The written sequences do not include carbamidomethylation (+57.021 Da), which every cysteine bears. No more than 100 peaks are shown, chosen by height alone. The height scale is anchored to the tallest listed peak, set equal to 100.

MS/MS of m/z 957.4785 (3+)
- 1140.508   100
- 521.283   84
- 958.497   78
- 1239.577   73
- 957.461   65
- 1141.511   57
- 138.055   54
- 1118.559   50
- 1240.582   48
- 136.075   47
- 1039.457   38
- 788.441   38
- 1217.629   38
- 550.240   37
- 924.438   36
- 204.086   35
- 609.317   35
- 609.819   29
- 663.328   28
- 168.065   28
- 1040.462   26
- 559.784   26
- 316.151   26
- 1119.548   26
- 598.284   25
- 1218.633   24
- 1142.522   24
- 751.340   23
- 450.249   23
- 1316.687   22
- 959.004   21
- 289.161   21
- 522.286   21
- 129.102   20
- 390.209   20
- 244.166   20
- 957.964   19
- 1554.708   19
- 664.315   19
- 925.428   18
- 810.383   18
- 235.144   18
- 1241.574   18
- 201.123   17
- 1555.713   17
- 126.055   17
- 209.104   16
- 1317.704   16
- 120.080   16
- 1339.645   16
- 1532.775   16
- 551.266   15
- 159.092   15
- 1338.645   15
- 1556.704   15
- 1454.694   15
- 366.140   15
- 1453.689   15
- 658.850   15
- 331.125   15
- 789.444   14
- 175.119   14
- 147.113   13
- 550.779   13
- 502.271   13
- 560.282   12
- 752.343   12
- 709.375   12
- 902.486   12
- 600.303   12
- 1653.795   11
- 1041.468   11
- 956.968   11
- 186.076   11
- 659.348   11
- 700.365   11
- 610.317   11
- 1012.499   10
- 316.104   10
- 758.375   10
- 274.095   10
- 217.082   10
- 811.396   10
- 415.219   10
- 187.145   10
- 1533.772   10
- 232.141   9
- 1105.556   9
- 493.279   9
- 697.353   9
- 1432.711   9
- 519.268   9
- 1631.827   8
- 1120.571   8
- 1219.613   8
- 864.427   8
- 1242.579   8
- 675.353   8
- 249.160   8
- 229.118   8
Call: HALQAPGINTDVVTDVVTDNFLCTGGR
Probability correct: 0.99
Other contenders: none
Molecular formula: C122H196N36O42S
Theoretical neutral mass: 2869.4029 Da
Intensity explained: 64%
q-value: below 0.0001
Protein's organism: Dicentrarchus labrax
Observed mass: 2869.414 Da
Order taken from the database: H1-A2, L3-Q4, P6-G7
Peak assignments: 120.08 -> immonium F, 175.12 -> y1+, 201.12 -> internal VT, 209.10 -> b2+, 217.08 -> internal TD, 232.14 -> y2+, 289.16 -> y3+, 316.15 -> internal TDV, 331.13 -> internal NTD, 390.21 -> y4+, 415.22 -> internal TDVV, 450.25 -> b4+, 502.27 -> b10++, 521.28 -> b5+, 522.29 -> b5+ M+1, 550.24 -> y5+, 550.78 -> b11-H2O++, 551.27 -> b11-NH3++, 559.78 -> b11++, 560.28 -> b11++ M+1, 598.28 -> internal PGINTD, 609.32 -> b12++, 609.82 -> b12++ M+1, 610.32 -> b12++ M+2, 658.85 -> b13++, 659.35 -> b13++ M+1, 663.33 -> y6+, 675.35 -> b7+, 700.37 -> b14-H2O++, 709.38 -> b14++, 758.38 -> b15-NH3++, 788.44 -> b8+, 789.44 -> b8+ M+1, 810.38 -> y7+, 902.49 -> b9+, 924.44 -> y8+, 1039.46 -> y9+, 1040.46 -> y9+ M+1, 1041.47 -> y9+ M+2, 1118.56 -> b11+, 1140.51 -> y10+, 1141.51 -> y10+ M+1, 1142.52 -> y10+ M+2, 1217.63 -> b12+, 1218.63 -> b12+ M+1, 1239.58 -> y11+, 1240.58 -> y11+ M+1, 1316.69 -> b13+, 1338.65 -> y12+, 1339.65 -> b26-H2O++, 1453.69 -> y13+, 1454.69 -> y13+ M+1, 1532.78 -> b15+, 1533.77 -> b15+ M+1, 1554.71 -> y14+, 1555.71 -> y14+ M+1, 1556.70 -> y14+ M+2, 1631.83 -> b16+, 1653.80 -> y15+

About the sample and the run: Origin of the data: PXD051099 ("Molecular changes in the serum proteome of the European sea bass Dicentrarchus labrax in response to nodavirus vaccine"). Sampled organism(s): Dicentrarchus labrax. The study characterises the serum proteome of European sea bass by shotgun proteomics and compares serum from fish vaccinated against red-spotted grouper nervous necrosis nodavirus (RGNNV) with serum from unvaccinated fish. The proteins were cleaved with trypsin. Instrument: Orbitrap Exploris 480.